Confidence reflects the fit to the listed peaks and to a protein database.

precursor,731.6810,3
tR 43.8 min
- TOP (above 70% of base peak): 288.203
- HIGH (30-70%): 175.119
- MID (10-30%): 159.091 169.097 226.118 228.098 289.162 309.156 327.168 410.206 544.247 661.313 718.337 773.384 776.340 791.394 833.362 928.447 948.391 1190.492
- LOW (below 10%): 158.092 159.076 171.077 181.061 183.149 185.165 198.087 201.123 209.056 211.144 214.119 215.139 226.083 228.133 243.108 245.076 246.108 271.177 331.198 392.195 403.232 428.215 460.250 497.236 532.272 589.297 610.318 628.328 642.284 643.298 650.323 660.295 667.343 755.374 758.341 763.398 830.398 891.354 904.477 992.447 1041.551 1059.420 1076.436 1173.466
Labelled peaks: y1-NH3 at 158.092 | int(GT) at 159.076 | int(PA) at 169.097 | y1 at 175.119 | a2 at 183.149 | b2 at 211.144 | int(VN) at 214.119 | int(PAG) at 226.118 | int(NQ) at 243.108 | int(ED) at 245.076 | y2-NH3 at 271.177 | y2 at 288.203 | int(PAGT) at 327.168 | y3 at 403.232 | int(PAGTT) at 428.215 | y4 at 532.272 | b7-H2O at 610.318 | b7 at 628.328 | y5-H2O at 643.298 | y5 at 661.313 | a8 at 763.398 | b8-H2O at 773.384 | b8 at 791.394 | y6 at 833.362 | b9 at 904.477 | y7 at 948.391 | y8-NH3 at 1059.420 | y9-NH3 at 1173.466 | y9 at 1190.492
Peptide matches:
* IPAGTTSYLVNQDD(cam)EEDLR (15%)
* LPAGTTSYLVNQDD(cam)EEDLR (15%)
* IPAGTTSYLVNQDDE(cam)EDLR (15%)
* IPAGTTSYLVNQDDEED(cam)LR (10%)
Precursor neutral mass: 2192.021 Da

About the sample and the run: Digestion of the proteins employed trypsin. Dissociation method: HCD.